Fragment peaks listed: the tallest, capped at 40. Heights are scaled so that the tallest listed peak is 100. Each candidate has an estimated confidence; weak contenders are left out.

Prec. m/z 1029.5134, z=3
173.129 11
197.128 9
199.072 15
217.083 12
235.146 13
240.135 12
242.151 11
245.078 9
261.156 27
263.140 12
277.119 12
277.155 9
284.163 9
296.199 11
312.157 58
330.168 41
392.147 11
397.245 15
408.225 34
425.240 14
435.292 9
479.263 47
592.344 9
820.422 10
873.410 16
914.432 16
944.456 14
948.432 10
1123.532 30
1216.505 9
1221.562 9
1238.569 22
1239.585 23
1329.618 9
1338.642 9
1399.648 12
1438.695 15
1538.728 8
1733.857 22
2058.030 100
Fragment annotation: internal PV = 197.128; b2-H2O = 199.072; b2 = 217.083; internal YV-CO = 235.146; y5^2 = 240.135; internal ED = 245.078; y3 = 261.156; internal YV = 263.140; internal FE = 277.119; internal IY = 277.155; internal PVV = 296.199; b3-H2O = 312.157; b3 = 330.168; internal FED = 392.147; internal PVVT = 397.245; y4 = 408.225; b4-H2O = 425.240; y5 = 479.263; y6 = 592.344; y8 = 820.422; y11 = 1123.532; y12 = 1238.569; b22-NH3^2 = 1239.585; y14 = 1438.695; y17 = 1733.857
Proposed peptide: ESIIYVFEDEKPVVTVDSTDNNIAFGGK (probable)
Share of listed intensity explained: 66%
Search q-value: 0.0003
Protein: Anaphase-promoting complex subunit 4 WD40 domain-containing protein (g.16689, A0A1B6G4E3)
Location: 351-378
Observed mass: 3085.518 Da
Stretches of unproven order: E1-S2, I4-K11, P12-V14, T15-V16, S18-D20, G26-K28

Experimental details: Recorded for this sample: organism: Cuerna striata; material: spermatostyles (pooled from several males); extract: SDS-PAGE gel slice, in-gel tryptic digest; fraction: gel slice 4. The protein sample was treated with trypsin for digestion. Tandem mass spectra were obtained on Orbitrap Fusion Lumos.